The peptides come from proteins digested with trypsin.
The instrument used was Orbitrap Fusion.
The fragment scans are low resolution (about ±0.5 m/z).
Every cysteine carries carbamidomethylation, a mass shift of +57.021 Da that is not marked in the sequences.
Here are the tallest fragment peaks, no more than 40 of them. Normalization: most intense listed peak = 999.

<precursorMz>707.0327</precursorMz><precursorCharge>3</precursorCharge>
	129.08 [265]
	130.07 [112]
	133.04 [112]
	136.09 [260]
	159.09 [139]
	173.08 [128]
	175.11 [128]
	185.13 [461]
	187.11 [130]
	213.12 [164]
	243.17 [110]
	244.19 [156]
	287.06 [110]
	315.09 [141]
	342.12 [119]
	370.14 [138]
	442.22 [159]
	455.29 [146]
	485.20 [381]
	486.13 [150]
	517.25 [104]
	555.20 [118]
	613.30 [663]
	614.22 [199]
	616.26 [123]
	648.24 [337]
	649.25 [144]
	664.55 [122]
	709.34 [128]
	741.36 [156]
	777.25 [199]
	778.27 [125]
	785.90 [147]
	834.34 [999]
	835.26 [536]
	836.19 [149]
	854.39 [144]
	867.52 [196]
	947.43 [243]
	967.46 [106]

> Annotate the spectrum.
imm Y 136.09
y1 175.11
b2 185.13
y4^2+ 243.17
y3-H2O 370.14
b4 442.22
y4 485.20
y4 iso1 486.13
b5 555.20
y5 648.24
y5 iso1 649.25
b7-H2O 709.34
y6 777.25
y6 iso1 778.27
y7 834.34
y7 iso1 835.26
y8 947.43

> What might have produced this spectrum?
IAEQIATLCATLGEYPNVR (99%)

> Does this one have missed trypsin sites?
No missed sites.